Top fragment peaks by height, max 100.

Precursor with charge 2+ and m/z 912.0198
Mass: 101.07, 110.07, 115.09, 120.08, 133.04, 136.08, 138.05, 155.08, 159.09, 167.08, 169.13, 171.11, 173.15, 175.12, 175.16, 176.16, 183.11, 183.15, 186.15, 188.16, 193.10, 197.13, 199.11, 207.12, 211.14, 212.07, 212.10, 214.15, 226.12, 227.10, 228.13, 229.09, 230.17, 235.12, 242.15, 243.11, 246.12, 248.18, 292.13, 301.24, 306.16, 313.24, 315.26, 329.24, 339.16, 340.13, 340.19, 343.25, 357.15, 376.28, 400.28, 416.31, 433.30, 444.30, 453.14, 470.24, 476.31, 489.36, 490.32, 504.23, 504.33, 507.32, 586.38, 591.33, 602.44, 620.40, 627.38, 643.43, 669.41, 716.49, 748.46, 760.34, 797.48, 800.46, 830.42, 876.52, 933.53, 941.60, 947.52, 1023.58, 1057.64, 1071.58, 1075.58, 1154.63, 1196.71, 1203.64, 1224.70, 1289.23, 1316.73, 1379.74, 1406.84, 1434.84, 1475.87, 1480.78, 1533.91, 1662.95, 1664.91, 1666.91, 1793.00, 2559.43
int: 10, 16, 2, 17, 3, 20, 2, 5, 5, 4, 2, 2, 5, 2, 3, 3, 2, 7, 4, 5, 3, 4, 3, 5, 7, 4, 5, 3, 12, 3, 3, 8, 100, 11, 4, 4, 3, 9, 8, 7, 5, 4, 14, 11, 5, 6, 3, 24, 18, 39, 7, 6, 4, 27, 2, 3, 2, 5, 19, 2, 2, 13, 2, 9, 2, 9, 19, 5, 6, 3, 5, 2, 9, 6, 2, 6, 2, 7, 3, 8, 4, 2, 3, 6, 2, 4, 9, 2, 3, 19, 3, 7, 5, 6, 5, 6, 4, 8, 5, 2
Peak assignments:
ion	m/z
imm Q	101.07
imm F	120.08
intact tag	230.17
a1+	315.26
b1+	343.25
y1+	376.28
a2+	416.31
b2+	444.30
PQMF internal	504.23
y2+	507.32
y3+	620.40
b4+	669.41
y4+	748.46
PQMFQQ internal	760.34
b5+	800.46
y5+	876.52
b6+	947.52
y6+	1023.58
b7+	1075.58
y7+	1154.63
b8+	1203.64
b9+	1316.73
y9+	1379.74
y10+	1480.78
Peptide: [TMT6plex]-LTPQMFQQLMK[TMT6plex] (very high, 99%)
Formula: C77[13C]8H141N17[15N]2O20S2 | Calculated mass: 1822.0251 Da | Precursor mass error: -0.0 ppm | Matched intensity: 45% | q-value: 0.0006 | Neutral mass: 1822.025 Da | Order not shown by the fragments: P3-Q4

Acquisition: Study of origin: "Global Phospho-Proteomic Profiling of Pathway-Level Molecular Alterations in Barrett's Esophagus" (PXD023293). Organism(s): Homo sapiens. Recorded for this sample: material: esophageal biopsy; multiplexed: Barrett's esophagus, paired adjacent normal and non-Barrett's control biopsies. Enzyme used for proteolysis: trypsin. What were the spectra measured on? Q Exactive HF-X. These are deconvoluted peaks, so an ion of higher charge, the precursor included, can appear at its 1+ m/z.